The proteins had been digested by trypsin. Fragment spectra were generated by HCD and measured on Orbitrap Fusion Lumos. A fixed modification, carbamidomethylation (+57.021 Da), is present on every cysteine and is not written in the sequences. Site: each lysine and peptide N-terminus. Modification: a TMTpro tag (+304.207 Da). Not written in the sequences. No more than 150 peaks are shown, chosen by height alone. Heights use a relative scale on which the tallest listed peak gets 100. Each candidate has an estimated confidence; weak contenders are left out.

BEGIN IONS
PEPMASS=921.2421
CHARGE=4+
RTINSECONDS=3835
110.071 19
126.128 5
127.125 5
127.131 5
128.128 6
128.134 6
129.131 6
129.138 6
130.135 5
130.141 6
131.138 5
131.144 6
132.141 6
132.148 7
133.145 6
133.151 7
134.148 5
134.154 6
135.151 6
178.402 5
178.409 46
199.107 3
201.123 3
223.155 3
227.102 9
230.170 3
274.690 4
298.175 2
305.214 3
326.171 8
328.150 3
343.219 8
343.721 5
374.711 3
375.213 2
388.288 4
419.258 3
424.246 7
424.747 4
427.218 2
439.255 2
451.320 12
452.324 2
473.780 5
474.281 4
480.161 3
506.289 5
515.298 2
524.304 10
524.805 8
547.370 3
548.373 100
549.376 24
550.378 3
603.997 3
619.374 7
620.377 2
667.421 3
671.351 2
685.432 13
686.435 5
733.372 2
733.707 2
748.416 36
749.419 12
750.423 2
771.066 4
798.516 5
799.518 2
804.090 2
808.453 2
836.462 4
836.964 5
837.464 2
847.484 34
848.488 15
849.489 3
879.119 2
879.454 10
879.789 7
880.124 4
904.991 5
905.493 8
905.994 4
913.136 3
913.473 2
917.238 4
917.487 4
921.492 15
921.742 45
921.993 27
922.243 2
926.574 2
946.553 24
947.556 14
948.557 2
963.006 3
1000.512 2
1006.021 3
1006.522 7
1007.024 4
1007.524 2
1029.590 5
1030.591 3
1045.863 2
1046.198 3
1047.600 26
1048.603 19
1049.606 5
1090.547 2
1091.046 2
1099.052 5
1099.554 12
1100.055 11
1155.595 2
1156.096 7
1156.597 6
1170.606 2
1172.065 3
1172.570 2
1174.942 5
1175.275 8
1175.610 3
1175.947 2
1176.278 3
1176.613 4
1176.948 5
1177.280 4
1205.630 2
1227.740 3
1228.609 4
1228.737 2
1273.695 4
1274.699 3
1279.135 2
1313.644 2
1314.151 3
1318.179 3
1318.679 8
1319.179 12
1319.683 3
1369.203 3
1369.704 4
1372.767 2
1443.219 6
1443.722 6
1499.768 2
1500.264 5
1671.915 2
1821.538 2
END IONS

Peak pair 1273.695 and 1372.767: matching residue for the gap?
The distance between the peaks is 99.072, which fits the residue mass of valine (V), 99.068.

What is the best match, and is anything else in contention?
#1 NSLEVVTPEVLGESDHGNCITSLQLHPK [high, 99%]

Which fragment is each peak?
451.32	y(1)
548.37	y(2)
274.69	y(2) 2+
685.43	y(3)
343.22	y(3) 2+
798.52	y(4)
926.57	y(5)
1227.74	y(8)
836.46	y(12) 2+
904.99	y(13) 2+
1099.05	y(17) 2+
1155.60	y(18) 2+
1318.18	y(21) 2+
879.12	y(21) 3+
419.26	b(1)
506.29	b(2)
619.37	b(3)
748.42	b(4)
847.48	b(5)
946.55	b(6)
1047.60	b(7)
1273.70	b(9)
1372.77	b(10)
1671.92	b(13)
1006.02	b(16) 2+
667.42	y(3)-H2O
1090.55	y(17)-NH3 2+
1029.59	b(7)-H2O
1313.64	b(22)-NH3 2+
199.11	internal-TP
201.12	internal-SL
227.10	internal-PE
298.18	internal-VTP
326.17	internal-PEV
328.15	internal-TPE
427.22	internal-VTPE
439.26	internal-PEVL
110.07	imm H
305.21	intact tag
126.13	reporter
127.13	reporter
127.13	reporter
128.13	reporter
128.13	reporter
129.13	reporter
129.14	reporter
130.14	reporter
130.14	reporter
131.14	reporter
131.14	reporter
132.14	reporter
132.15	reporter
133.15	reporter
133.15	reporter
134.15	reporter
134.15	reporter
135.15	reporter
343.72	y(3) 2+ iso1
452.32	y(1) iso1
549.38	y(2) iso1
550.38	y(2) iso2
620.38	b(3) iso1
686.44	y(3) iso1
749.42	b(4) iso1
750.42	b(4) iso2
799.52	y(4) iso1
836.96	y(12) 2+ iso1
837.46	y(12) 2+ iso2
848.49	b(5) iso1
849.49	b(5) iso2
905.49	y(13) 2+ iso1
905.99	y(13) 2+ iso2
947.56	b(6) iso1
948.56	b(6) iso2
1006.52	b(16) 2+ iso1
1007.02	b(16) 2+ iso2
1007.52	b(16) 2+ iso3
1030.59	b(7)-H2O iso1
1048.60	b(7) iso1
1049.61	b(7) iso2
1091.05	y(17)-NH3 2+ iso1
1099.55	y(17) 2+ iso1
1100.06	y(17) 2+ iso2
1228.74	y(8) iso1
1274.70	b(9) iso1
1314.15	b(22)-NH3 2+ iso1
1318.68	y(21) 2+ iso1
1319.18	y(21) 2+ iso2
1319.68	y(21) 2+ iso3

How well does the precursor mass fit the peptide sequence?
theoretical_mz=921.2405; error=+1.7 ppm.

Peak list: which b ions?
b1, b2, b3, b4, b5, b6, b7, b9, b10, b13 and b16.

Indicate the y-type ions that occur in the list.
y1, y2, y3, y4, y5, y8, y12, y13, y17, y18 and y21.

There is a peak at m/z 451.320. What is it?
m/z 451.320 corresponds to y(1), i.e. the last residue (K), charge 1+.